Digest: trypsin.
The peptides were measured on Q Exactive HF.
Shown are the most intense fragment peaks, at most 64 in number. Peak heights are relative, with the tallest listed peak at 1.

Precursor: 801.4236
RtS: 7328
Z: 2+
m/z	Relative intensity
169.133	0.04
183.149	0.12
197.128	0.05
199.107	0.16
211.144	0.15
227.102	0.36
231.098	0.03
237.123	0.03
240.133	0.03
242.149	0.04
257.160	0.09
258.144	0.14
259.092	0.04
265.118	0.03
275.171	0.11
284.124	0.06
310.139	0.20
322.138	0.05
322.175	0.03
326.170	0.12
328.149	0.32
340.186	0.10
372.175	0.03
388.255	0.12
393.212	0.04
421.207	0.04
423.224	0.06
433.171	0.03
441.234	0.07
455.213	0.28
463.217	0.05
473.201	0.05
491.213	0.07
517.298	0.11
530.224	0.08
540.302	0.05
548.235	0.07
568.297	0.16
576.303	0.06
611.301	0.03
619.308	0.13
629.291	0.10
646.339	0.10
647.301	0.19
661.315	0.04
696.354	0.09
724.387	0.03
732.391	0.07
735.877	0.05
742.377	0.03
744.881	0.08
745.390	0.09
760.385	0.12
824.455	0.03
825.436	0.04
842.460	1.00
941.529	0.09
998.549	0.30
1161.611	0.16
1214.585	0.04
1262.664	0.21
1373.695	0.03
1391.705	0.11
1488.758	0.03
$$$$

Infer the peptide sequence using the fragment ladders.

Neutral precursor mass: 1600.833 Da, from m/z 801.4236 at charge 2+.

The y ladder begins at 19.018 (water plus a proton) and is read from the C-terminus:
y2 275.171: +256.153 = a gap consistent with K + Q
y3 388.255: +113.084 = L/I
y4 517.298: +129.043 = E
y5 646.339: +129.041 = E
y7 842.460: +196.121 = a gap consistent with P + V
y8 941.529: +99.069 = V
y9 998.549: +57.020 = G
y10 1161.611: +163.062 = Y
y11 1262.664: +101.053 = T
y12 1391.705: +129.041 = E
y13 1488.758: +97.053 = P
Step from the last y ion to MH+: 113.08 = L/I

The b series goes from the N-terminus, and its starting value is a proton (1.007):
b2 211.144: +210.137 = a gap consistent with L/I + P
b3 340.186: +129.042 = E
b4 441.234: +101.048 = T
b6 661.315: +220.081 = a gap consistent with G + Y
b7 760.385: +99.070 = V
b? 1214.585: +454.200 = a gap, left open
(MH+ - H2O) less the final b ion: 369.24 = a gap, left open

The steps fix LPETYGV[gap 196.121]EEL[gap 256.153], where a mass stands for residues that they leave open. Mass does not tell L from I, so L stands for either.

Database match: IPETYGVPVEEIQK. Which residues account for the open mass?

PV weighs 196.121, for the gap of 196.121.
QK weighs 256.154, for the gap of 256.153.
Peptide mass: 1600.835 Da (calculated).

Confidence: high
Peak annotations:
ion	m/z
y2	275.171
y3	388.255
y4	517.298
y5	646.339
y7	842.460
y8	941.529
y9	998.549
y10	1161.611
y11	1262.664
y12	1391.705
y12(2+)	696.354
y13	1488.758
y13(2+)	744.881
b2	211.144
b3	340.186
b4	441.234
b6	661.315
b7	760.385
b11	1214.585
y2-18	257.160
y2-17	258.144
y7-18	824.455
y7-17	825.436
y12-18	1373.695
y13-18(2+)	735.877
b3-18	322.175
b4-18	423.224
b7-18	742.377
a2	183.149
a7	732.391
int. VP-28	169.133
int. VP	197.128
int. PE-28	199.107
int. PE	227.102
int. ET	231.098
int. TY-28	237.123
int. IQ	242.149
int. EE	259.092
int. TY	265.118
int. PET-18	310.139
int. TYG	322.138
int. PVE	326.170
int. PET	328.149
int. EEI	372.175
int. TYGV	421.207
int. PVEE	455.213
int. PETY	491.213
int. PETYG	548.235
int. PVEEI	568.297
int. PETYGV	647.301